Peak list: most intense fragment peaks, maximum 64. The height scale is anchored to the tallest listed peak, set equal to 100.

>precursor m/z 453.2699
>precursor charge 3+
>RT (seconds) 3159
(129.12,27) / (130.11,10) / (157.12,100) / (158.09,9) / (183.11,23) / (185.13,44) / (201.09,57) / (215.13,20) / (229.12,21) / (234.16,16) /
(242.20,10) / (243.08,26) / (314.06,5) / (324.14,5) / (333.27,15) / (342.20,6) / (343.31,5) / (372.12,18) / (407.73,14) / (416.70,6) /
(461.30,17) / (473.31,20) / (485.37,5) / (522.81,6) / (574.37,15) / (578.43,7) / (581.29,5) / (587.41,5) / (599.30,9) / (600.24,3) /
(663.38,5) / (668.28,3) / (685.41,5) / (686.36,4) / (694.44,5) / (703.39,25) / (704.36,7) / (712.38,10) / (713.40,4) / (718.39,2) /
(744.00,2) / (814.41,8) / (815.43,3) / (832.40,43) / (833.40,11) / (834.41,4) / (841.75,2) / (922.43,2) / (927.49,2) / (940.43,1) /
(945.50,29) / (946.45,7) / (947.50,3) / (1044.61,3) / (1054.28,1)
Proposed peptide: ALEVLEEIKVSK (0.99)
PTMs: none
Matched intensity: 61%
Cleavages seen: 9 of 11
Fragment assignments: 129.12 = y1-H2O, 157.12 = a2, 185.13 = b2, 234.16 = y2, 314.06 = b3, 333.27 = y3, 407.73 = y7-H2O²⁺, 416.70 = y7²⁺, 461.30 = y4, 473.31 = y8²⁺, 522.81 = y9²⁺, 574.37 = y5, 578.43 = y10-H2O²⁺, 587.41 = y10²⁺, 685.41 = y6-H2O, 703.39 = y6, 704.36 = y6 13C, 814.41 = y7-H2O, 832.40 = y7, 833.40 = y7 13C, 927.49 = y8-H2O, 945.50 = y8, 946.45 = y8 13C, 1044.61 = y9

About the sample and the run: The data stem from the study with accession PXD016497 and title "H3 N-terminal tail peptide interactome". The sample was sourced from Xenopus laevis. Sample conditions: material: egg extract; extract: biotinylated H3.3 N-terminal tail peptide pull-down, streptavidin beads. Digestion enzyme: trypsin. Fragment spectra were generated by HCD and measured on Orbitrap Fusion. Fragment m/z values are accurate only to about 0.5.